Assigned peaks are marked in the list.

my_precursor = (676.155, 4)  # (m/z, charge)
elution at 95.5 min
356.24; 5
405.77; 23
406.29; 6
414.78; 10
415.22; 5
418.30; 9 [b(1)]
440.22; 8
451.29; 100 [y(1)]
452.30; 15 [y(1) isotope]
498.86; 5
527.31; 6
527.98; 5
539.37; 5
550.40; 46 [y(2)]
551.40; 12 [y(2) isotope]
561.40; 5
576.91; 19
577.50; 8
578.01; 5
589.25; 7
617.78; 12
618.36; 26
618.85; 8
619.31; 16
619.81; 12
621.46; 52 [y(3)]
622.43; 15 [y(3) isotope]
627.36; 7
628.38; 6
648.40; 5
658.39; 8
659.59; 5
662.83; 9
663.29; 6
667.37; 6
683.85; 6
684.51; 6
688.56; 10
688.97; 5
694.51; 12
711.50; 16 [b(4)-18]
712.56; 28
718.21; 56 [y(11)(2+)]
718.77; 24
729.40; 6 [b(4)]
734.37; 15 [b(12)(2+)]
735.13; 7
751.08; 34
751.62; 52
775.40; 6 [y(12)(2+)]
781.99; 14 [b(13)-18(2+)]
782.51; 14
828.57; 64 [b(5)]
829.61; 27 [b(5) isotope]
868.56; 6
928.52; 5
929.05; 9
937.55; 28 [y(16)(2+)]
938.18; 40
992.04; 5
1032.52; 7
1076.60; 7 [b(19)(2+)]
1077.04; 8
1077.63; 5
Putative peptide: (+304.21)-LPITVPAGVDVTIDGQTVAVK(+304.21)
Confidence: 0.99
Also possible: none
Modified residues: a TMTpro tag on the N-terminus and a TMTpro tag on K21
Bond coverage: 9 of 20
Source protein: Large ribosomal subunit protein uL6 (rplF, A0A291QE32)
Residues: 7-27
Protein's organism: Streptomyces formicae
Neutral mass: 2700.591 Da

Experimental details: The sample was taken from Streptomyces formicae. Conditions of this sample: material: whole-cell biomass; medium: SFM agar; time: 5 days growth. The digest was prepared with trypsin. MS2 spectra: CID, acquired on Orbitrap Eclipse. Fragment tolerance: 0.5 m/z.